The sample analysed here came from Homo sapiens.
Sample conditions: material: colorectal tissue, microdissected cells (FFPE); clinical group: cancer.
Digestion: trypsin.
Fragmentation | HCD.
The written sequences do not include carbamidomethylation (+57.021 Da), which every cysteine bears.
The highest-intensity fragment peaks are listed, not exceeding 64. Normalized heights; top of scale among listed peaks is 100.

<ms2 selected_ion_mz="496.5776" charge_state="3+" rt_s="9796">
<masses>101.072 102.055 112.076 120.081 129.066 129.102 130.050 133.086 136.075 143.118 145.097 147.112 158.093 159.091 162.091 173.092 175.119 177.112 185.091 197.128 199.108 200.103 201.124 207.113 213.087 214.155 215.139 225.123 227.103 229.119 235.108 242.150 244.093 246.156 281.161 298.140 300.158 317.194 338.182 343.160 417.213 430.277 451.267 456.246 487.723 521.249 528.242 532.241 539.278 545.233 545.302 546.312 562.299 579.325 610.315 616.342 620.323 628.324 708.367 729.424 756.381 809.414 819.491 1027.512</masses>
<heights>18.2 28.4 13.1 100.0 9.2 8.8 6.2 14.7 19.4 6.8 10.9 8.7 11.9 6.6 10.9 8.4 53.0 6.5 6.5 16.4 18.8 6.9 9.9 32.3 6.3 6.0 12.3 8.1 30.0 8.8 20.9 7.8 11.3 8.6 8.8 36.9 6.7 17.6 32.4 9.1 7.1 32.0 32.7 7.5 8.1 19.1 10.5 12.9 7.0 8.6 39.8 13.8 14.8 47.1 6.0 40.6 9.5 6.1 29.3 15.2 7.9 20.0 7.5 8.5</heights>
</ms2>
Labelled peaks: 120.08 = immonium F | 175.12 = y1 | 579.33 = y4 | 298.14 = PEA internal | 451.27 = y3 | 338.18 = y2 | 207.11 = a2 | 227.10 = PE internal | 708.37 = y5 | 102.06 = immonium E | 235.11 = b2 | 809.41 = y6 | 136.08 = immonium Y | 199.11 = PE-CO internal | 101.07 = immonium Q | 562.30 = y4-NH3 | 532.24 = b5 | 158.09 = y1-NH3 | 1027.51 = y8 | 242.15 = QL internal | 185.09 = SP internal | 214.16 = QL-CO internal
Best match: FSPEAFTEQLYR
Posterior probability: 0.99
Molecular formula: C69H98N16O21; Precursor mass error: +1.2 ppm; Matched intensity: 55%; Bonds covered: 9 of 11; From protein: Alpha-1,3/1,6-mannosyltransferase ALG2 (ALG2, Q9H553)